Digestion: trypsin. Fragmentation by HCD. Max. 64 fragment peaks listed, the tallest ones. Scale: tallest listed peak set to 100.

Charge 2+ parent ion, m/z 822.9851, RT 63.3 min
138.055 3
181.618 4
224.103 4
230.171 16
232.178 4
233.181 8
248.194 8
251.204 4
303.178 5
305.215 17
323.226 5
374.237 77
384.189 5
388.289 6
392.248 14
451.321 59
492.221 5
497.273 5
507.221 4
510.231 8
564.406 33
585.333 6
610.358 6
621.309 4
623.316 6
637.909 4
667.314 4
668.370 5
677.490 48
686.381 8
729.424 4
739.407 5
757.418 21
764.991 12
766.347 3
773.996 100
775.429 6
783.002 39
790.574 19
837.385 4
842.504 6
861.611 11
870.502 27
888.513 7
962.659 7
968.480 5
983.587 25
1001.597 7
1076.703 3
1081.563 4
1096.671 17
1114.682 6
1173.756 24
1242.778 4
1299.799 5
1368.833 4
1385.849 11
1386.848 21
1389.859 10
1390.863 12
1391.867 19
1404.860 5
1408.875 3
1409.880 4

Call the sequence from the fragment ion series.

Precursor at m/z 822.9851 and 2+, hence neutral mass 1643.956 Da.

y series, read from the C-terminus, starting from water plus a proton (19.018):
y1 451.321: +432.303 = K(+304.21)
y2 564.406: +113.085 = L/I
y3 677.490: +113.084 = L/I
y4 790.574: +113.084 = L/I
y5 861.611: +71.037 = A
y6 962.659: +101.048 = T
y7 1076.703: +114.044 = N
y8 1173.756: +97.053 = P
Gap from the last y ion to MH+: 471.21 = S(+79.97) with the terminal +304.21

b series from the N-terminal end, starting value H+ (1.007):
b(n) 968.480: +967.473 = a gap, not read here
b(n) 1081.563: +113.083 = L/I
Final b -> MH+ less water: 545.39 = a gap (could be K(+304.21) + L/I, in either order)

Peptide matched to the spectrum: [TMTpro]-S[Phospho]PNTAILIK[TMTpro], computed mass 1643.951 Da. The steps do not tell L from I, so the letters chosen there are not shown by the ladders.

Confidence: near certain
Marked peaks: tag ion = 305.215 | internal PNTA = 384.189 | y1 = 451.321 | internal PNTAI = 497.273 | y2 = 564.406 | b3-H3PO4 = 585.333 | internal PNTAIL = 610.358 | y3 = 677.490 | b4-H3PO4 = 686.381 | b5-H3PO4 = 757.418 | b4-H2O = 766.347 | precursor-H3PO4++ = 773.996 | y4 = 790.574 | b5-H2O = 837.385 | y5 = 861.611 | b6-H3PO4 = 870.502 | y6 = 962.659 | b6 = 968.480 | b7-H3PO4 = 983.587 | y7 = 1076.703 | b7 = 1081.563 | b8-H3PO4 = 1096.671 | y8 = 1173.756